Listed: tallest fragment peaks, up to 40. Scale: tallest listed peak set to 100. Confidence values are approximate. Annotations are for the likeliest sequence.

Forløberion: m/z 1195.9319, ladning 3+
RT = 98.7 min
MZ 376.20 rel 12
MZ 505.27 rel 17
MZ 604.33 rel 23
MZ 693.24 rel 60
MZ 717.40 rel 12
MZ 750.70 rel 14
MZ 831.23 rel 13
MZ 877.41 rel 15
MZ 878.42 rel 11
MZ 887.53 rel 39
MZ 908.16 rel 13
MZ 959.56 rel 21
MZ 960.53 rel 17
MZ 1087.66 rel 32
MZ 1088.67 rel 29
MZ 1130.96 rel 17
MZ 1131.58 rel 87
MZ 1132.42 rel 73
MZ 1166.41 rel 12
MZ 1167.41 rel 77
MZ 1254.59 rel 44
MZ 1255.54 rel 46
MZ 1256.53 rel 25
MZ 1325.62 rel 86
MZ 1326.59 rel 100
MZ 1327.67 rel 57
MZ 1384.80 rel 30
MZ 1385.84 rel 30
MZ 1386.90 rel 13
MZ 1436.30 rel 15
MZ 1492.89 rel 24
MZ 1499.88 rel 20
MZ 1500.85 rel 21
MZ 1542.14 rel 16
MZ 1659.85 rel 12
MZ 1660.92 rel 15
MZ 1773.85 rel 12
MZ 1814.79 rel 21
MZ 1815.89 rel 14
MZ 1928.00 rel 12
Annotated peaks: 1131.58 y17^2 | 1325.62 b10 | 693.24 y10^2 | 1254.59 b9 | 1087.66 y7 | 1384.80 y10 | 1385.84 y10 M+1 | 604.33 y3 or b3-H2O | 1500.85 y11 M+1 | 959.56 y6 | 1499.88 y11 | 505.27 y2 | 877.41 b6-NH3 | 1660.92 y12 M+1 | 750.70 y11^2 | 1659.85 y12 | 717.40 y4 | 1166.41 y18^2 | 376.20 y1
Shortlist:
1) [TMT6plex]-FMNSGQTC[Carbamidomethyl]VAPDYILC[Carbamidomethyl]DPSIQNQIVEK[TMT6plex]: probable, 90%
Chemical formula: C150[13C]8H251N37[15N]2O49S3 | Precursor mass error: +0.5 ppm | Matched intensity: 47% | Cleavages seen: 10 of 26 | Taxon: Homo sapiens | Residues the ladder does not order: F1-V9, P11-L15, P18-I20, N22-Q23, I24-V25

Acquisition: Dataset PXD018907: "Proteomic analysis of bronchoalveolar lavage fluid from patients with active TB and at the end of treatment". The sample derives from Homo sapiens. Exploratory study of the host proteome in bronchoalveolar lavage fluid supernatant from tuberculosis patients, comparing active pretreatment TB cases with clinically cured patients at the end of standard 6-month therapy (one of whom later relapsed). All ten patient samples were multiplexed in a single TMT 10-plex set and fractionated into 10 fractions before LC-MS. Experimental condition: material: bronchoalveolar lavage fluid supernatant; mixed groups: active TB pretreatment and end of treatment in one TMT set; extract: albumin and IgG depleted, C18 StageTip fractionated peptides; fraction: fraction 7. Digest: trypsin. Acquisition details: instrument Orbitrap Fusion Lumos, fragmentation CID. The fragment scans are low resolution (about ±0.5 m/z).